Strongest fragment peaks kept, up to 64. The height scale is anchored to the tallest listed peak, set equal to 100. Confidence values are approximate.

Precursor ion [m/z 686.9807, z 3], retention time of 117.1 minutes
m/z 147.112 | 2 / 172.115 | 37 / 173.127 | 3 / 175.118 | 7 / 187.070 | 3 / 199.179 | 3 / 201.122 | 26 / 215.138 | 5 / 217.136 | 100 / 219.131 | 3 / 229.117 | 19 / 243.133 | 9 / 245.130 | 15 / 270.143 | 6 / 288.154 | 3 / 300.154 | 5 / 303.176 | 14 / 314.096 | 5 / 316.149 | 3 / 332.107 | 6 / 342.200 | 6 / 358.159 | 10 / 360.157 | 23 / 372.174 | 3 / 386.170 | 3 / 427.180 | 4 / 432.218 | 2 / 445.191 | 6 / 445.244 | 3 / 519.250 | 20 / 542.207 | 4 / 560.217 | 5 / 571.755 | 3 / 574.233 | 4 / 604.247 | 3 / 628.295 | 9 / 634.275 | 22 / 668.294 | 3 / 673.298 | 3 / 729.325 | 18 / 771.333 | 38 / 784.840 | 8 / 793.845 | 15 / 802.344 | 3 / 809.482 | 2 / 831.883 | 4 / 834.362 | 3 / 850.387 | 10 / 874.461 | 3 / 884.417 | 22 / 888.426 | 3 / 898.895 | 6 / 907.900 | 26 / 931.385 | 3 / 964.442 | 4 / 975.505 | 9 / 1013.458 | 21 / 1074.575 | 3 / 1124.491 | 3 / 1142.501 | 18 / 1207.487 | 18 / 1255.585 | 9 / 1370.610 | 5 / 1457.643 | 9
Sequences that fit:
1. MIDLESDLEELHDSEQR (confident)
Modifications: none | Calculated monoisotopic mass: 2057.9212 Da | Explained intensity: 79% | Backbone bonds with an ion: 16 of 16 | Protein match: Myosin tail domain-containing protein (LOC115593208, A0A671VLB5) | Order not shown by the fragments: none
Fragment matches: 217.14 a2, 771.33 y6, 201.12 int. ID-CO, 907.90 y15^2, 360.16 b3, 884.42 y7, 634.28 y5, 1013.46 y8, 519.25 y4, 229.12 int. ID, 1142.50 y9, 729.33 y12^2, 793.85 y13^2, 245.13 b2, 303.18 y2, 850.39 y14^2, 358.16 int. DLE, 1457.64 y12, 628.30 y10^2, 243.13 int. LE, 1255.59 y10, 784.84 y13-H2O^2, 175.12 y1, 445.19 int. DLES, 332.11 int. ESD, 898.90 y15-H2O^2, 342.20 int. IDL, 1370.61 y11, 215.14 int. LE-CO, 314.10 int. ESD-H2O, 964.44 y16^2, 386.17 y6^2, 571.76 y9^2, 316.15 int. SDL, 372.17 int. LEE, 1124.49 y9-H2O, 432.22 y3

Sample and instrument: Sample origin: Sparus aurata. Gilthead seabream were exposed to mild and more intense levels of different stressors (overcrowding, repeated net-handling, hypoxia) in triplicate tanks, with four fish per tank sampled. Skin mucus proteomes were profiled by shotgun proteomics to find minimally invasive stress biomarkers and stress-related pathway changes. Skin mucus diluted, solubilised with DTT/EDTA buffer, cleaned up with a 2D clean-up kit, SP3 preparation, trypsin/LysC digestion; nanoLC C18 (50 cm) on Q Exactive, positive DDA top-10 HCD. The sample: material: skin mucus; treatment: hypoxia. The peptides result from digestion with trypsin. Run on Q Exactive.